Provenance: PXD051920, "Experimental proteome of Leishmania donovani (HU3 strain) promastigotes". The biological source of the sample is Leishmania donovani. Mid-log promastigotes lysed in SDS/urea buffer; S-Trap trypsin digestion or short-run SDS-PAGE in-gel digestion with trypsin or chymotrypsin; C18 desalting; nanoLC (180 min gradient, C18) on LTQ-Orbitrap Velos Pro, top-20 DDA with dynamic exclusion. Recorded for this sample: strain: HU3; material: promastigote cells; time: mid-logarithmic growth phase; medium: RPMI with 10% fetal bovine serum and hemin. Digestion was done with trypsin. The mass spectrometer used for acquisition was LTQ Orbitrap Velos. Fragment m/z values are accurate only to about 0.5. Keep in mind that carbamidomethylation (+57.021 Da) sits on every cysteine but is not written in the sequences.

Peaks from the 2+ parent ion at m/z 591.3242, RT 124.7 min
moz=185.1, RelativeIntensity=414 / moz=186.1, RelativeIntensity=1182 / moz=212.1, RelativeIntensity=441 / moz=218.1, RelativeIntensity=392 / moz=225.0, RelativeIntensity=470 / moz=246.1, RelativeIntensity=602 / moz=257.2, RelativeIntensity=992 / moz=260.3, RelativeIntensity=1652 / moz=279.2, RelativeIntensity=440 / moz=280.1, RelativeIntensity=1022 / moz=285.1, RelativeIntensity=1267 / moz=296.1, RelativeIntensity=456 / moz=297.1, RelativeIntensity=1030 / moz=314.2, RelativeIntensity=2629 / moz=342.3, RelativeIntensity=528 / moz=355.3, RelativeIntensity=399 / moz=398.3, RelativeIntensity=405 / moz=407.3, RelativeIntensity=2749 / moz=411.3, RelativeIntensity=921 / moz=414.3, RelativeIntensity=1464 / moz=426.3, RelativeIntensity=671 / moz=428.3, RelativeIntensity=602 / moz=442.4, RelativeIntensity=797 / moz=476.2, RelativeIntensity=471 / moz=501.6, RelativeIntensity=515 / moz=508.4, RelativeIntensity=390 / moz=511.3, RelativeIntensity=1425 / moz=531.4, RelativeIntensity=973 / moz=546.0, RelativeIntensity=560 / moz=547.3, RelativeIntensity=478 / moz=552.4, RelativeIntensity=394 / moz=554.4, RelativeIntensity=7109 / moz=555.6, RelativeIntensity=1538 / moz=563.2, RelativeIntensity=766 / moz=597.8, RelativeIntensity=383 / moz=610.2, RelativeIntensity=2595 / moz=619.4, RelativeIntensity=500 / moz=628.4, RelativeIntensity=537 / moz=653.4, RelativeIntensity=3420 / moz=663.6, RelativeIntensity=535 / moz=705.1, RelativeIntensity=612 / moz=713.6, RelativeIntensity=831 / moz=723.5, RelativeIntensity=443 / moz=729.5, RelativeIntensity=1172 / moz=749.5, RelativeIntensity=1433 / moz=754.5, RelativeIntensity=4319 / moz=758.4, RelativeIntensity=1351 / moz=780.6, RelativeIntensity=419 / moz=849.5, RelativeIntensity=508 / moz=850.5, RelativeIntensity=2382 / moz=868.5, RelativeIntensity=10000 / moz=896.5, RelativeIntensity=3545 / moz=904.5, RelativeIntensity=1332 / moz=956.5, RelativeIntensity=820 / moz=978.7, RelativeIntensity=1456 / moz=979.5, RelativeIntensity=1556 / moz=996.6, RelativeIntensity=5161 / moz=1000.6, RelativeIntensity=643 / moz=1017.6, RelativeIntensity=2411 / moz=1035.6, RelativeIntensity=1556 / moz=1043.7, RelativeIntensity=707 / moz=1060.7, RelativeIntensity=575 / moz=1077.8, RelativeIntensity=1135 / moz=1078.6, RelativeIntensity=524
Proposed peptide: NAQNTVFFLK (99%)
Mods: none; Chemical formula: C55H84N14O15; Calculated monoisotopic mass: 1180.6241 Da; Intensity explained: 63%; Bond coverage: 8 of 9; Order not shown by the fragments: N1-A2
Fragment annotation: 260.3 y2 | 407.3 y3 | 554.4 y4 | 653.4 y5 | 754.5 y6 | 868.5 y7 | 996.6 y8 | 186.1 b2 | 314.2 b3 | 428.3 b4 | 628.4 b6 | 1035.6 b9 | 850.5 y7-H2O | 979.5 y8-NH3 | 296.1 b3-H2O | 297.1 b3-NH3 | 411.3 b4-NH3 | 511.3 b5-H2O | 610.2 b6-H2O | 758.4 b7-NH3 | 904.5 b8-H2O | 1017.6 b9-H2O